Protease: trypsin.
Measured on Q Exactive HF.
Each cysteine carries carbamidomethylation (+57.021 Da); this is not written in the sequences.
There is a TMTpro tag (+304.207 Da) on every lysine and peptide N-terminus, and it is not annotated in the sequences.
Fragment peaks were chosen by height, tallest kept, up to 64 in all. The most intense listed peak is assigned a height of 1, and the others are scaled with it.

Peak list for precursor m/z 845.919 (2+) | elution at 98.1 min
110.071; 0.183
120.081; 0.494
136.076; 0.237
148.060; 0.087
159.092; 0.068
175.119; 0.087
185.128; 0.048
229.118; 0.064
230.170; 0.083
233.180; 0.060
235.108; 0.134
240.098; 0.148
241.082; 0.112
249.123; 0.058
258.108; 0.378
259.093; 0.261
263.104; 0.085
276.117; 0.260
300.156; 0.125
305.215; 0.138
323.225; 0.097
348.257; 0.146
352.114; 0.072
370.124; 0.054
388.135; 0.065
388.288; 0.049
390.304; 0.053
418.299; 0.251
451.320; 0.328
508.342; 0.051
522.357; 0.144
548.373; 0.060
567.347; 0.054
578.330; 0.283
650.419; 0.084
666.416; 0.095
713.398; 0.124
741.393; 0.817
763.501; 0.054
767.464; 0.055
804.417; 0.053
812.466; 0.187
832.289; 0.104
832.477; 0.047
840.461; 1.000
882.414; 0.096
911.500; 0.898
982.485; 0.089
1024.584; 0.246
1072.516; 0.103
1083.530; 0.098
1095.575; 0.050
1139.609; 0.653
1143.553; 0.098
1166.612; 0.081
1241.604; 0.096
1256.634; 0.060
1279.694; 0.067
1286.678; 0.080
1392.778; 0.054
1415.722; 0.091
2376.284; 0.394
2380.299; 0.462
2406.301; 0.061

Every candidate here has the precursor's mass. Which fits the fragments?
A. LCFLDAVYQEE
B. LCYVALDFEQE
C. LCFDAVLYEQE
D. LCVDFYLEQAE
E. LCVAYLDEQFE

Which one? B, LCYVALDFEQE. Matched b and y ions: 4 for A, 11 for B, 6 for C, 3 for D and 6 for E.

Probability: 99%
Explained peaks: b4 at 840.461; b5 at 911.500; b3 at 741.393; b7 at 1139.609; imm(F) at 120.081; y2-H2O at 258.108; b2 at 578.330; y2-NH3 at 259.093; y2 at 276.117; b1 at 418.299; b6 at 1024.584; imm(Y) at 136.076; a4 at 812.466; cleaved tag at 305.215; internal DF-CO at 235.108; internal ALD at 300.156; a3 at 713.398; b9 at 1415.722; y1 at 148.060; internal DF at 263.104; b8 at 1286.678; y3-NH3 at 388.135; internal LD at 229.118; a1 at 390.304; internal AL at 185.128